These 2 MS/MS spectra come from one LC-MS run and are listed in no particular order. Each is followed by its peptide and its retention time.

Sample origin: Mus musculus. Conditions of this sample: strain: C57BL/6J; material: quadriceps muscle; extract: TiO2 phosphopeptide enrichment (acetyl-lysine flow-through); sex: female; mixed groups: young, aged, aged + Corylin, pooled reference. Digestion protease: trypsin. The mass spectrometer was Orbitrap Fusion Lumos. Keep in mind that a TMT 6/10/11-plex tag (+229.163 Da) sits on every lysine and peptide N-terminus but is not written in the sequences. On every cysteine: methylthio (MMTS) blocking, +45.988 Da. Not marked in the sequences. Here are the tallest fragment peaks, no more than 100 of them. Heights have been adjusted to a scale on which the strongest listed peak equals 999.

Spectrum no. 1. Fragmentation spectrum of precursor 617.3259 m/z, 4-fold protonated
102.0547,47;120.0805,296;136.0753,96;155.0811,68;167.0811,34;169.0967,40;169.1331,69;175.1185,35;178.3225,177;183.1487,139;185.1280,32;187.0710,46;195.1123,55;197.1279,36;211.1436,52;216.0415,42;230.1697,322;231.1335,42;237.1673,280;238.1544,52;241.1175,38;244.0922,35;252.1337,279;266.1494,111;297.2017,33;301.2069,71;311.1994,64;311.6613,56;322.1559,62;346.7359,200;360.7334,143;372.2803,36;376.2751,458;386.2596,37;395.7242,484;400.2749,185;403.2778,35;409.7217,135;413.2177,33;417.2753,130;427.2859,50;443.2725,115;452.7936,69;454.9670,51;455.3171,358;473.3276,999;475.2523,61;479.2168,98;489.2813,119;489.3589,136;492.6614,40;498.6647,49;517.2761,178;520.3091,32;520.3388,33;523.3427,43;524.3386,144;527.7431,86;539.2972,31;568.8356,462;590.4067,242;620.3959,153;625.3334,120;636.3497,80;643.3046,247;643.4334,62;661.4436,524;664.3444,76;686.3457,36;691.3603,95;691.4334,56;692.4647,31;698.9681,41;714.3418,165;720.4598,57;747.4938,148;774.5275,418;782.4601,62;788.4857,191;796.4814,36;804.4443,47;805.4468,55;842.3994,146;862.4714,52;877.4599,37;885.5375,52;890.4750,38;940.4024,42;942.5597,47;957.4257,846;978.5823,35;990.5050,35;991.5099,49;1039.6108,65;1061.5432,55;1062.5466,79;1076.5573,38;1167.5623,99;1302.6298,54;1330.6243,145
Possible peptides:
  AVY(ph)AQDPLYPPGPPAFPK 99%
Interpreted peaks:
- 120.0805: imm F
- 136.0753: imm Y
- 155.0811: int(PG)
- 169.0967: int(PA)
- 183.1487: int(PL-CO)
- 195.1123: int(PP)
- 211.1436: int(PL)
- 216.0415: imm Y(ph)
- 230.1697: cleaved tag
- 237.1673: y2++
- 244.0922: int(QD)
- 252.1337: int(PPG)
- 266.1494: int(PPA)
- 301.2069: b1
- 372.2803: a2
- 376.2751: y1
- 400.2749: b2
- 413.2177: int(PPAF)
- 443.2725: y6++
- 455.3171: y2-H2O
- 473.3276: y2
- 517.2761: int(PPGPPA)
- 520.3091: y8++
- 568.8356: y9++
- 620.3959: y3
- 625.3334: int(PLYPPG)
- 643.3046: b3
- 686.3457: a4
- 691.4334: y4
- 714.3418: b4
- 788.4857: y5
- 842.3994: b5
- 885.5375: y6
- 940.4024: b6-NH3
- 942.5597: y7
- 957.4257: b6
- 1039.6108: y8
- 1167.5623: b8
- 1302.6298: a9
- 1330.6243: b9
Recorded at 66.6 min

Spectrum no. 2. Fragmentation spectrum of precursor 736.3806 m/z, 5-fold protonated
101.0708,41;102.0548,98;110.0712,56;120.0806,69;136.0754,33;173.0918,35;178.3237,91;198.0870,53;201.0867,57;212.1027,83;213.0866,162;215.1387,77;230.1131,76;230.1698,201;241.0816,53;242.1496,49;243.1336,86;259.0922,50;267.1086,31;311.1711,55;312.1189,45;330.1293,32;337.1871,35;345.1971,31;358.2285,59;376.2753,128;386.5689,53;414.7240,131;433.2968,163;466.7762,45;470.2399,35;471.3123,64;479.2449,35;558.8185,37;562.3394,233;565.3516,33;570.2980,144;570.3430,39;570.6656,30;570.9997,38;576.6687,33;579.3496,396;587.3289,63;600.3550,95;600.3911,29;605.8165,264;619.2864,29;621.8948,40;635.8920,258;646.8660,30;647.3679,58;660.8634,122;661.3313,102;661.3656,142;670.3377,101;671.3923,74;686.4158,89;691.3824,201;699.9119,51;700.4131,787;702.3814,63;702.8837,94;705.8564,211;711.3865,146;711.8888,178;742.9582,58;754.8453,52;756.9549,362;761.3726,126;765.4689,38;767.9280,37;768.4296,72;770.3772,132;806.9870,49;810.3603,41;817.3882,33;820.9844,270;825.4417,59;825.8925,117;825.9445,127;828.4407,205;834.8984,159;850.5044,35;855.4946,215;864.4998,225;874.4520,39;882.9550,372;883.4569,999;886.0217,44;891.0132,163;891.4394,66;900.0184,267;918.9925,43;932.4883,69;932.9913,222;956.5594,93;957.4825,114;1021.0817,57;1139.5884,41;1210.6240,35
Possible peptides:
  QLEAEKLELQSALEEAEAS(ph)LEHEEGK 99%
Interpreted peaks:
- 101.0708: imm Q
- 102.0548: imm E
- 110.0712: imm H
- 173.0918: int(EA-CO)
- 201.0867: int(EA)
- 215.1387: int(LE-CO)
- 230.1698: cleaved tag
- 241.0816: int(EE-H2O)
- 242.1496: int(LQ)
- 243.1336: int(LE)
- 259.0922: int(EE)
- 267.1086: int(EH)
- 312.1189: int(EAE-H2O)
- 330.1293: int(EAE)
- 337.1871: y4-H2O++
- 358.2285: b1
- 376.2753: y1
- 414.7240: y5++
- 433.2968: y2
- 470.2399: y6-H2O++
- 471.3123: b2
- 479.2449: y6++
- 562.3394: y3
- 570.2980: y8-H3PO4++
- 570.3430: b6-H2O++
- 579.3496: b6++
- 600.3550: b3
- 600.3911: int(EKL)
- 605.8165: y9-H3PO4++
- 619.2864: y8++
- 635.8920: b7++
- 670.3377: y10-H3PO4++
- 671.3923: b4
- 691.3824: y4
- 700.4131: b8++
- 705.8564: y11-H3PO4++
- 754.8453: y11++
- 756.9549: b9++
- 770.3772: y12-H3PO4++
- 810.3603: y12-H2O++
- 820.9844: b10++
- 828.4407: y5
- 834.8984: y13-H3PO4++
- 855.4946: b11-H2O++
- 864.4998: b11++
- 891.0132: b12-H2O++
- 891.4394: y14-H3PO4++
- 900.0184: b12++
- 956.5594: b13++
- 957.4825: y6
- 1021.0817: b14++
- 1139.5884: y8-H3PO4
- 1210.6240: y9-H3PO4
Recorded at 79.8 min